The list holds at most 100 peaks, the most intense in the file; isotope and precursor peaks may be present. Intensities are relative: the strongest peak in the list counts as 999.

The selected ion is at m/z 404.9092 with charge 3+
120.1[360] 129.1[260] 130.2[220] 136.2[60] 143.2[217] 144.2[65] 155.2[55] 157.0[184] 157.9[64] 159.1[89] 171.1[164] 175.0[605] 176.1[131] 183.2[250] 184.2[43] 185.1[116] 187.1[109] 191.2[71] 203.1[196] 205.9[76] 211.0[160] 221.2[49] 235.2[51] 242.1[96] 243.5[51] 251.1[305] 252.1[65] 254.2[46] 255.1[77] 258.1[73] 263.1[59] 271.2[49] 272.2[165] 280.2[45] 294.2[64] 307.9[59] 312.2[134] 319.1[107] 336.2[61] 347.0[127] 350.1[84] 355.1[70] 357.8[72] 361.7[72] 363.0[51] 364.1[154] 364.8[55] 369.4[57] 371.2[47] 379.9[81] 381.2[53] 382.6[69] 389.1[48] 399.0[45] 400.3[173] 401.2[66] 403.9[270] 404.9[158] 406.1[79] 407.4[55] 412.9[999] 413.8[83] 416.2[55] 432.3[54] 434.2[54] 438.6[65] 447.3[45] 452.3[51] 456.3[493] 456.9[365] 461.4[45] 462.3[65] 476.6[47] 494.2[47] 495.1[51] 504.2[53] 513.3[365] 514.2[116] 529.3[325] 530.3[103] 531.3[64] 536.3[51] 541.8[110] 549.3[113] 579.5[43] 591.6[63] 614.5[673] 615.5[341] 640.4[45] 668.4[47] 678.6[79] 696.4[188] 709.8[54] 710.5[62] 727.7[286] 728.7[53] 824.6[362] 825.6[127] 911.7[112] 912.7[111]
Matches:
  MAVSPLTLKPR (99%)
Modifications: none; Backbone bonds with an ion: 9 of 10; Source protein: Polyphosphate kinase (ppk, A0A1S1P539); Position in protein: 579-589; Protein's organism: Methylorubrum extorquens
Marked peaks:
- y1 or a2, 175.0
- b2-18, 185.1
- b2, 203.1
- y2-18, 254.2
- y2-17, 255.1
- y2, 272.2
- y6^2, 364.1
- b4-18, 371.2
- y3, 400.3
- y3 M+1, 401.2
- y7^2, 412.9
- y8^2, 456.3
- y4, 513.3
- y4 M+1, 514.2
- y10^2, 541.8
- y5, 614.5
- y5 M+1, 615.5
- y7, 824.6
- y7 M+1, 825.6
- y8, 911.7

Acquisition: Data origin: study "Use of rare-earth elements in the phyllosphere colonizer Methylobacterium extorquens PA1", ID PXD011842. The sample is from Methylorubrum extorquens PA1. Sample details: strain: PA1; material: bacterial cells. Proteolytic enzyme: trypsin. These are HCD spectra acquired on Orbitrap Fusion. Fragments were measured at unit resolution, so match them within 0.5 m/z.